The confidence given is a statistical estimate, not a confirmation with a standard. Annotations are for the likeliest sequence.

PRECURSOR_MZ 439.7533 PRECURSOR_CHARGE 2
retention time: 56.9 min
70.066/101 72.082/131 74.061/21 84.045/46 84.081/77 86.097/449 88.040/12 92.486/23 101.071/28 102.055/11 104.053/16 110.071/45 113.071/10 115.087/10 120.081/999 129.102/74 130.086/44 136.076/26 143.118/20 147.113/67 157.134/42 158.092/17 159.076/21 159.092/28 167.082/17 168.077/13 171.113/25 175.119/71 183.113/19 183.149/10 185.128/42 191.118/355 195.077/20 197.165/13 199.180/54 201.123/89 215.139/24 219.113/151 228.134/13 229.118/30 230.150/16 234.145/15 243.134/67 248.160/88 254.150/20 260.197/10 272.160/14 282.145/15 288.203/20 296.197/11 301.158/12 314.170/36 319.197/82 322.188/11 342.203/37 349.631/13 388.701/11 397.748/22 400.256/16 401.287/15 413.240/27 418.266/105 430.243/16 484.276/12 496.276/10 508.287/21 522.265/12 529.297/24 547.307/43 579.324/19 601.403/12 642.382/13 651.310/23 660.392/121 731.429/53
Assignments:
ion	m/z
y(1) +K	147.11
y(2) +T	248.16
y(3) +A	319.20
y(4) +V	418.27
y(5) +E	547.31
y(6) +L	660.39
y(7) +A	731.43
b(2) +FA	219.11
y(1)-18	129.10
y(1)-17	130.09
y(2)-18	230.15
y(4)-18	400.26
y(4)-17^2	201.12
y(5)-18	529.30
y(6)-18	642.38
y(6)-17^2	322.19
a(2)	191.12
internal VA-28	143.12
internal AL-28	157.13
internal VA	171.11
internal AL	185.13
internal LE-28	215.14
internal EV	229.12
internal LE	243.13
internal VAT-18	254.15
internal VAT	272.16
internal ALE	314.17
internal LEV	342.20
internal ALEV	413.24
immonium V	72.08
immonium T	74.06
immonium E-18	84.05
immonium K-17	84.08
immonium L/I	86.10
immonium E	102.06
immonium F	120.08
Peptide matches:
* FALEVATK: very strong
PTMs: none | Calculated monoisotopic mass: 877.4909 Da | Matched intensity: 81% | Cleavages seen: 7 of 7 | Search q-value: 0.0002 | Source protein: Aminopeptidase (npepps, A0A8C4HM82) | Location: 287-294 | Measured neutral mass: 877.492 Da

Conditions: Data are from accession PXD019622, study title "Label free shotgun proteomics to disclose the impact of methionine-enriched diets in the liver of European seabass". Source organism: Dicentrarchus labrax. Recorded for this sample: material: liver; time: 85 days of feeding. Digested with trypsin. Instrument of acquisition: Q Exactive.